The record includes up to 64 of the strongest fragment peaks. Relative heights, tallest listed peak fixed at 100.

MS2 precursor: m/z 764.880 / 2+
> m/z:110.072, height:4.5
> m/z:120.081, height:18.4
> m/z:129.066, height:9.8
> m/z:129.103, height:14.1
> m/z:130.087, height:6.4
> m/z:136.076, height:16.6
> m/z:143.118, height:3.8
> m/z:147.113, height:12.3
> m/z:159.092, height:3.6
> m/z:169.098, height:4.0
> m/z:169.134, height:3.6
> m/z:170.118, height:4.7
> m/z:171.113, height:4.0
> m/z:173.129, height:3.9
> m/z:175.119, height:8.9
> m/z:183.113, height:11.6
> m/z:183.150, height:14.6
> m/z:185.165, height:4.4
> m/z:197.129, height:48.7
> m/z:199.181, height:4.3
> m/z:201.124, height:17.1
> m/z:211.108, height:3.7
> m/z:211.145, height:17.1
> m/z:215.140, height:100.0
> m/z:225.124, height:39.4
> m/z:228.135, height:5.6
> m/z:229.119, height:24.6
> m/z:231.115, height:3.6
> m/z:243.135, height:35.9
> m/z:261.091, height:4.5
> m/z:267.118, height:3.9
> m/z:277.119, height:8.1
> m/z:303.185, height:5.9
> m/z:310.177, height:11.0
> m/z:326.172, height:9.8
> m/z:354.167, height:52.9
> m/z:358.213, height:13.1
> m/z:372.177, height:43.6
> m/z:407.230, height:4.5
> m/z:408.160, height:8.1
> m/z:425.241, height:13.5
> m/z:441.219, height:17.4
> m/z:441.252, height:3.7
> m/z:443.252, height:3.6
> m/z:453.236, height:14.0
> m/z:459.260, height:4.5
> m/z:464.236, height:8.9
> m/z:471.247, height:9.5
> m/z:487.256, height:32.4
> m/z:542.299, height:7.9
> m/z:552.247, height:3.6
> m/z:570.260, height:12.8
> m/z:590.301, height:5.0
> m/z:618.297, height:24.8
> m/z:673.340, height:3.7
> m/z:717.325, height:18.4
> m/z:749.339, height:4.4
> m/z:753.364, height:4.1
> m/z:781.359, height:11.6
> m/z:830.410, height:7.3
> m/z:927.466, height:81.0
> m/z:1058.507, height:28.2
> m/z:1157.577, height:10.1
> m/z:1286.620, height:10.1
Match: EIEVMPLFEMYK, 99%
Share of listed intensity explained: 80%
Backbone bonds with an ion: 10 of 11
Precursor neutral mass: 1527.745 Da
Stretches of unproven order: E1-I2
What each peak is:
120.081 → imm F
129.103 → y1-H2O
130.087 → y1-NH3
136.076 → imm Y
147.113 → y1
183.150 → PL-CO internal
201.124 → EV-CO internal
211.108 → EV-H2O internal
211.145 → PL internal
215.140 → a2
225.124 → b2-H2O
229.119 → EV internal
231.115 → VM internal
243.135 → b2
261.091 → EM internal
277.119 → FE internal
310.177 → y2
354.167 → b3-H2O
358.213 → PLF internal
372.177 → b3
408.160 → FEM internal
441.219 → y3
441.252 → VMPL internal
443.252 → a4
453.236 → b4-H2O
464.236 → y7²⁺
471.247 → b4
487.256 → PLFE internal
552.247 → y4-H2O
570.260 → y4
618.297 → PLFEM internal
717.325 → y5
781.359 → PLFEMY internal
830.410 → y6
927.466 → y7
1058.507 → y8
1157.577 → y9
1286.620 → y10

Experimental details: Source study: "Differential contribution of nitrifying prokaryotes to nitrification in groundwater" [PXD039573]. The sample: material: groundwater filter biomass (0.2 µm); setting: karstic carbonate rock aquifer groundwater; extract: phenol-chloroform protein extract, in-gel tryptic digest. The digesting enzyme was trypsin. Acquisition: HCD on Q Exactive HF.